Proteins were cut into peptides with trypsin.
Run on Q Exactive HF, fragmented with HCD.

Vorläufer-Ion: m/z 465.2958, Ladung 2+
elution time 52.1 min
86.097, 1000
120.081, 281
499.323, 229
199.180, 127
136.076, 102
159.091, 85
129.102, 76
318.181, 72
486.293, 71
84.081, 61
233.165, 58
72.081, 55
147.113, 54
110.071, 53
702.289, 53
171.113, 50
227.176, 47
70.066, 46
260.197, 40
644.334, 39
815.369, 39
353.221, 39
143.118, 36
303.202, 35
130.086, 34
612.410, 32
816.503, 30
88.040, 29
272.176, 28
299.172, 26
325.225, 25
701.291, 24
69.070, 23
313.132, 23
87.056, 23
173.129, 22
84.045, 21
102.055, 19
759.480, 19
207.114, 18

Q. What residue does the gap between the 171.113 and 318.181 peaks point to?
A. The observed gap, 147.068, agrees with the residue mass of phenylalanine (F), 147.068.

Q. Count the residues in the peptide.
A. Residue count: 9.

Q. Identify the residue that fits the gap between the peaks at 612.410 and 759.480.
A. Observed difference: 147.070. Matching residue: phenylalanine (F). Residue mass: 147.068.

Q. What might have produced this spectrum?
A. LGFIPVGVK
Confidence in the match: 0.99

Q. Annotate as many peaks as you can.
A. immonium L/I at 86.097, immonium F at 120.081, y5 at 499.323, y1-H2O at 129.102, b3 at 318.181, immonium K-NH3 at 84.081, immonium V at 72.081, y1 at 147.113, b2 at 171.113, immonium P at 70.066, internal PVGV at 353.221, a2 at 143.118, y3 at 303.202, y1-NH3 at 130.086, y6 at 612.410, y8 at 816.503, y7 at 759.480

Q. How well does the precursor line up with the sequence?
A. Expected m/z 465.2946; deviation +2.6 ppm.